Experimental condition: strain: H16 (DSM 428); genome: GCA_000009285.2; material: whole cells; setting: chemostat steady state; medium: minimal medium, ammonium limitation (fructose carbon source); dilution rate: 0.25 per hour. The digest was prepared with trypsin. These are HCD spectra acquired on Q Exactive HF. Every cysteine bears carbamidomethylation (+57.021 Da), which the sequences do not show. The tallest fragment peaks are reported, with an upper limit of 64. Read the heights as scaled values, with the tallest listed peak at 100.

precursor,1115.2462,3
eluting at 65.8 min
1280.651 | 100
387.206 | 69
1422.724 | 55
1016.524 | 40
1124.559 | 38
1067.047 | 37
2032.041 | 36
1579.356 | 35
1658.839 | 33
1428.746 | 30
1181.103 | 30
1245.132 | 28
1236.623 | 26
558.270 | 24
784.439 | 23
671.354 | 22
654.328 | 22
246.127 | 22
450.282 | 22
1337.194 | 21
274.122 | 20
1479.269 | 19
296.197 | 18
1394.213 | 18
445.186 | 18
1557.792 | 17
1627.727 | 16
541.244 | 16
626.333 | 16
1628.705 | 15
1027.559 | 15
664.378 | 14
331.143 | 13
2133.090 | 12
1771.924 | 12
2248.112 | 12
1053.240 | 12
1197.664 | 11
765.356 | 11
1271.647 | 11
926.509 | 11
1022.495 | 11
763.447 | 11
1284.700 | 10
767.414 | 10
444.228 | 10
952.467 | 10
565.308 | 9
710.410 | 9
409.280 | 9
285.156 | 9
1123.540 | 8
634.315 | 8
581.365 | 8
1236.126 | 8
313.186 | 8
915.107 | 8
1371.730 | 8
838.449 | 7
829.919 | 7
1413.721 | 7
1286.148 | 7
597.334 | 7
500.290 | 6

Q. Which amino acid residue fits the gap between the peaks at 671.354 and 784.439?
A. The distance between the peaks is 113.085, which fits the residue mass of leucine or isoleucine (L/I), 113.084.

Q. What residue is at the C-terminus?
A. Lysine, written K.

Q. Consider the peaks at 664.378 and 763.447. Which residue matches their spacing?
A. The observed gap, 99.069, agrees with the residue mass of valine (V), 99.068.

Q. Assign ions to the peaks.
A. 450.282 -> y3; 565.308 -> y4; 664.378 -> y5; 763.447 -> y6; 926.509 -> y7; 1027.559 -> y8; 1197.664 -> y10; 1284.700 -> y11; 1371.730 -> y12; 1428.746 -> y13; 1557.792 -> y14; 1658.839 -> y15; 829.919 -> y15^2+; 1771.924 -> y16; 2032.041 -> y18; 1016.524 -> y18^2+; 2133.090 -> y19; 1067.047 -> y19^2+; 2248.112 -> y20; 1124.559 -> y20^2+; 1181.103 -> y21^2+; 1245.132 -> y22^2+; 1280.651 -> y23^2+; 1337.194 -> y24^2+; 1394.213 -> y25^2+; 1422.724 -> y26^2+; 1479.269 -> y27^2+; 387.206 -> b3; 500.290 -> b4; 671.354 -> b6; 784.439 -> b7; 1236.126 -> y22-H2O^2+; 1236.623 -> y22-NH3^2+; 1271.647 -> y23-H2O^2+; 1413.721 -> y26-H2O^2+; 654.328 -> b6-NH3; 767.414 -> b7-NH3; 838.449 -> b8-NH3; 246.127 -> int IC-CO; 274.122 -> int IC; 285.156 -> int LGN; 313.186 -> int IAQ; 331.143 -> int CLG; 444.228 -> int ICLG; 445.186 -> int CLGN

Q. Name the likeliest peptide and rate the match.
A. {"IICLGNIAQIDTPYLTEGSSGLTYVVDRFK": "98%"}

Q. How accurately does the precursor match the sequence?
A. Error in ppm: -0.1 (calculated m/z 1115.2463).

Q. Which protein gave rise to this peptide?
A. PhoH family protein (H16_A2270, Q0K9F4), residues 512 to 541.